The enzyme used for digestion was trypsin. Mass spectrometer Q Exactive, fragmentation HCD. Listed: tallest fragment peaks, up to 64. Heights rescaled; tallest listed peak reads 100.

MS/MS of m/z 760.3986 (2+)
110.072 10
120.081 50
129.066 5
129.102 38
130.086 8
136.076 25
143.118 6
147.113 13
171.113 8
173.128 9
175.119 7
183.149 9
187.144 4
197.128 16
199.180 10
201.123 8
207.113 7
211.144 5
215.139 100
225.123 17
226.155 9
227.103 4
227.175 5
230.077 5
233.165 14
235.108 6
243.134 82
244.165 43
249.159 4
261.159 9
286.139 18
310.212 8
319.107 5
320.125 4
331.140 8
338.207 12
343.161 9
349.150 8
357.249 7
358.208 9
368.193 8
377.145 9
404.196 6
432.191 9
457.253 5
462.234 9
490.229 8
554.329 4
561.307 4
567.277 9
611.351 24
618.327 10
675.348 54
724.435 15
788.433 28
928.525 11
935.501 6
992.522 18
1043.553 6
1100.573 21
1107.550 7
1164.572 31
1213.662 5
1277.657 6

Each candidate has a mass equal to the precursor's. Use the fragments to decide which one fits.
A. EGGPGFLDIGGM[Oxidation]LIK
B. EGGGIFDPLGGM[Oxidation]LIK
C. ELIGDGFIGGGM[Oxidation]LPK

Option C, ELIGDGFIGGGM[Oxidation]LPK.

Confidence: 99%
Labelled peaks: 147.113 y1+ | 244.165 y2+ | 357.249 y3+ | 561.307 y5+ | 618.327 y6+ | 675.348 y7+ | 788.433 y8+ | 935.501 y9+ | 992.522 y10+ | 1107.550 y11+ | 1164.572 y12+ | 1277.657 y13+ | 243.134 b2+ | 129.102 y1-H2O+ | 130.086 y1-NH3+ | 226.155 y2-H2O+ | 554.329 y6-CH4SO+ | 611.351 y7-CH4SO+ | 724.435 y8-CH4SO+ | 928.525 y10-CH4SO+ | 1043.553 y11-CH4SO+ | 1100.573 y12-CH4SO+ | 1213.662 y13-CH4SO+ | 225.123 b2-H2O+ | 338.207 b3-H2O+ | 567.277 b6-H2O+ | 215.139 a2+ | 143.118 int. IG-CO | 171.113 int. IG | 183.149 int. LP-CO | 199.180 int. LI-CO | 211.144 int. LP | 227.175 int. LI | 230.077 int. GDG | 233.165 int. FI-CO | 261.159 int. FI | 286.139 int. IGD | 319.107 int. GGGM[Oxidation] | 320.125 int. DGF | 343.161 int. IGDG | 377.145 int. GDGF | 120.081 imm(F)